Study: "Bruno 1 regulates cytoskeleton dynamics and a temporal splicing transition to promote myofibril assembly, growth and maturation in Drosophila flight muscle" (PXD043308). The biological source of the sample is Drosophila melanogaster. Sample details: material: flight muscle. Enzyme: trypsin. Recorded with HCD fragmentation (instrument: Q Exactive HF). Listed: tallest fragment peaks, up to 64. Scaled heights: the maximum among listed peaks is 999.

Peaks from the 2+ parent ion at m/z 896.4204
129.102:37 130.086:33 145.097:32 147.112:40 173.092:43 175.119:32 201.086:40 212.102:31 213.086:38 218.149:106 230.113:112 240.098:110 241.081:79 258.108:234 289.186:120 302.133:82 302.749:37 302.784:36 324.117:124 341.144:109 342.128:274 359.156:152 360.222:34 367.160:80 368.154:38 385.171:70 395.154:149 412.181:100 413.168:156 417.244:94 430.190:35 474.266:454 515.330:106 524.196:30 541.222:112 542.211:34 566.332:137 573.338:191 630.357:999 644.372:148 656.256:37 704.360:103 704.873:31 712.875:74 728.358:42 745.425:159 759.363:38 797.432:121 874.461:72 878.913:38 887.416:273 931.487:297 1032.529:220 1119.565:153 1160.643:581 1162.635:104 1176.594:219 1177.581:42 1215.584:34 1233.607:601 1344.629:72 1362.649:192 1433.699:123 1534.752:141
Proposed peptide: QETAEGGSTGETAVGGAAAK, 99%
Calculated monoisotopic mass: 1790.8282 Da | Backbone bonds with an ion: 18 of 19 | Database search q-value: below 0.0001 | Residues whose order the peaks leave open: Q1-E2
Peak labels: 129.102 -> y1-18, 130.086 -> y1-17, 145.097 -> internal TA-28, 147.112 -> y1, 173.092 -> internal TA, 201.086 -> internal AE, 218.149 -> y2, 230.113 -> a2, 240.098 -> b2-18, 241.081 -> b2-17, 258.108 -> b2, 289.186 -> y3, 302.133 -> internal ETA, 341.144 -> b3-18, 342.128 -> b3-17, 359.156 -> b3, 360.222 -> y4, 412.181 -> b4-18, 413.168 -> b4-17, 417.244 -> y5, 430.190 -> b4, 474.266 -> y6, 541.222 -> b5-18, 542.211 -> b5-17, 573.338 -> y7, 644.372 -> y8, 656.256 -> b7-17, 745.425 -> y9, 759.363 -> y18-17^2, 874.461 -> y10, 887.416 -> prec-18^2, 931.487 -> y11, 1032.529 -> y12, 1119.565 -> y13, 1176.594 -> y14, 1215.584 -> y15-18, 1233.607 -> y15, 1344.629 -> y16-18, 1362.649 -> y16, 1433.699 -> y17, 1534.752 -> y18